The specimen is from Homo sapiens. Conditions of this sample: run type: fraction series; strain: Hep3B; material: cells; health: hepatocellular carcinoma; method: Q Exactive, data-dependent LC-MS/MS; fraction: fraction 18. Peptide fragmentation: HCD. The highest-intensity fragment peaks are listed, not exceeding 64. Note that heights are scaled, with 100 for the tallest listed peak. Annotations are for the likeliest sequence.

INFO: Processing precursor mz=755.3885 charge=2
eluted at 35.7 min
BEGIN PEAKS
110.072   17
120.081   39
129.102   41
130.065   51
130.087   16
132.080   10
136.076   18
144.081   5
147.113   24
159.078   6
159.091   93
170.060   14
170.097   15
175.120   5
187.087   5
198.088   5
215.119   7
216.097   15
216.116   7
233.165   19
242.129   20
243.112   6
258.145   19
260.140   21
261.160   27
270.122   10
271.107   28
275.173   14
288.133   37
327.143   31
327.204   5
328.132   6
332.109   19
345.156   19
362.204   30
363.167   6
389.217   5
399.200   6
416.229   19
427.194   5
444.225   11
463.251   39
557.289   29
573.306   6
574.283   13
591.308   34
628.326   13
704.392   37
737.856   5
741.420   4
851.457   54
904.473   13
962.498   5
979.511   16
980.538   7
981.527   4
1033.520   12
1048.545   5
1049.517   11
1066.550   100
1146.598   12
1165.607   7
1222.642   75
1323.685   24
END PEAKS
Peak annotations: 147.11 [y1 +K] | 275.17 [y2 +Q] | 362.20 [y3 +S] | 463.25 [y4 +T] | 591.31 [y5 +Q] | 704.39 [y6 +L] | 851.46 [y7 +F] | 979.51 [y8 +Q] | 1066.55 [y9 +S] | 1165.61 [y10 +V] | 1222.64 [y11 +G] | 1323.69 [y12 +T] | 288.13 [b2 +WT] | 345.16 [b3 +G] | 444.23 [b4 +V] | 129.10 [y1-H2O] | 130.09 [y1-NH3] | 258.15 [y2-NH3] | 573.31 [y5-H2O] | 574.28 [y5-NH3] | 962.50 [y8-NH3] | 1048.55 [y9-H2O] | 1049.52 [y9-NH3] | 270.12 [b2-H2O] | 327.14 [b3-H2O] | 260.14 [a2] | 416.23 [a4] | 198.09 [int. SQ-H2O] | 216.10 [int. SQ] | 233.17 [int. FL-CO] | 261.16 [int. FL] | 363.17 [int. SQF] | 389.22 [int. QFL] | 120.08 [immonium F] | 159.09 [immonium W]
Proposed peptide: WTGVSQFLQTSQK 99%
Share of listed intensity explained: 73% | Backbone bonds with an ion: 12 of 12 | Residues the ladder does not order: none